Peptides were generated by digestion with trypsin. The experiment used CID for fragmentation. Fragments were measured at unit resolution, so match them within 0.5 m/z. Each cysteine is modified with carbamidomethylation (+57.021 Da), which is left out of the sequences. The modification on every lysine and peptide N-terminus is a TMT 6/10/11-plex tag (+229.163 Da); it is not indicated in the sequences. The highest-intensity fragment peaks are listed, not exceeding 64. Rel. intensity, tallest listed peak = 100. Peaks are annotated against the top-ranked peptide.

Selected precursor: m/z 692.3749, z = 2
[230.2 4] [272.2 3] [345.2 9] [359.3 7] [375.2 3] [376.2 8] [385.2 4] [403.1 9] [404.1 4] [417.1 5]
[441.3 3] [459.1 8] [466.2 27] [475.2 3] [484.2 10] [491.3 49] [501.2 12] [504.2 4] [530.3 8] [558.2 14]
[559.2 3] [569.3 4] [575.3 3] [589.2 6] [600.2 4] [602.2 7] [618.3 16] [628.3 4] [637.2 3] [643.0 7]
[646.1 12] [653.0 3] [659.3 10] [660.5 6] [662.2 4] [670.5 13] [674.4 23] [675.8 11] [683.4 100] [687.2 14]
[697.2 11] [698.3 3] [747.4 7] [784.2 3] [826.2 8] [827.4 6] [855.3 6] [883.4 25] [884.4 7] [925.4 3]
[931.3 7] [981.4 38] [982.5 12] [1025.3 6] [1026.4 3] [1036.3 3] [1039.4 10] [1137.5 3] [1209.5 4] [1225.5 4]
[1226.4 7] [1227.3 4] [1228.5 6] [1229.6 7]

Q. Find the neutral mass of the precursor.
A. A neutral mass of 1382.735 Da follows from (m/z − 1.00728) × 2.

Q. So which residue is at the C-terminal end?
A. R = arginine.

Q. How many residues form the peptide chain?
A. 10 residues long.

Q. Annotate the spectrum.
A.
404.1: y_3
501.2: y_4
600.2: y_5
697.2: y_6
826.2: y_7
925.4: y_8
1039.4: y_9
345.2: b_1
459.1: b_2
558.2: b_3
687.2: b_4
784.2: b_5
883.4: b_6
1209.5: b_9
484.2: y_4-NH3
441.3: b_2-H2O
530.3: a_3
659.3: a_4
683.4: precursor-H2O++
559.2: b_3 iso1
698.3: y_6 iso1
884.4: b_6 iso1

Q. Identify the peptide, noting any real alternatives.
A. DNVEPVPTQR - confident

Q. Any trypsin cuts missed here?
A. Missed cleavages: none.

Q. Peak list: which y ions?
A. y3, y4, y5, y6, y7, y8 and y9.